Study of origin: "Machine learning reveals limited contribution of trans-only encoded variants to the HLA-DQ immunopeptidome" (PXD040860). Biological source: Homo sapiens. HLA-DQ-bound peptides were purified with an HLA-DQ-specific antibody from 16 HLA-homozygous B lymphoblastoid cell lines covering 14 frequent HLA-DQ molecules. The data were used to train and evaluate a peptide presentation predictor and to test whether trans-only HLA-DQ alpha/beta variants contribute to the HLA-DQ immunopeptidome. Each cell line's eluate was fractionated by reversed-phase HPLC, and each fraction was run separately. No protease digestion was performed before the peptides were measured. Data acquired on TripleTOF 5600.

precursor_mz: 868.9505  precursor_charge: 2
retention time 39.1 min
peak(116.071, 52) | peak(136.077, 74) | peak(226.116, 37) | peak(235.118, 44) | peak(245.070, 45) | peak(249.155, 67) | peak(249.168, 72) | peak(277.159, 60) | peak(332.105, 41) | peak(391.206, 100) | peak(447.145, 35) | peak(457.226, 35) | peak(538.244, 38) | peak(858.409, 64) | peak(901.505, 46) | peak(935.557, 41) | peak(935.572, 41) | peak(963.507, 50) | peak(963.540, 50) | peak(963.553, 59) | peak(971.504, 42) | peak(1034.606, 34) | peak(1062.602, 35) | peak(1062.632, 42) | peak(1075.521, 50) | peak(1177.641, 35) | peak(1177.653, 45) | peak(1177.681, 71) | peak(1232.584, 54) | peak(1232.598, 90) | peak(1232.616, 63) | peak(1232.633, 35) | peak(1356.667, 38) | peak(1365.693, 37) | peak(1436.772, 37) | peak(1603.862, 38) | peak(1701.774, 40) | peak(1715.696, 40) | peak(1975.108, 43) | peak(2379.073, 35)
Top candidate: YLNFIRGVVDSEDLP
How sure: good, 90%
Modifications: none | Formula: C79H121N19O25 | Precursor mass error: +4.8 ppm | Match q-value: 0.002 | Measured neutral mass: 1735.886 Da | Residues whose order the peaks leave open: Y1-L2, F4-V8, S11-L14
Peaks accounted for: y1 (116.071), immonium Y (136.077), a2 (249.155), b2 (277.159), int(DSE) (332.105), b3 (391.206), a8 (935.557), b8 (963.540), a9 (1034.606), b9 (1062.602), b10 (1177.641), b14-H2O (1603.862)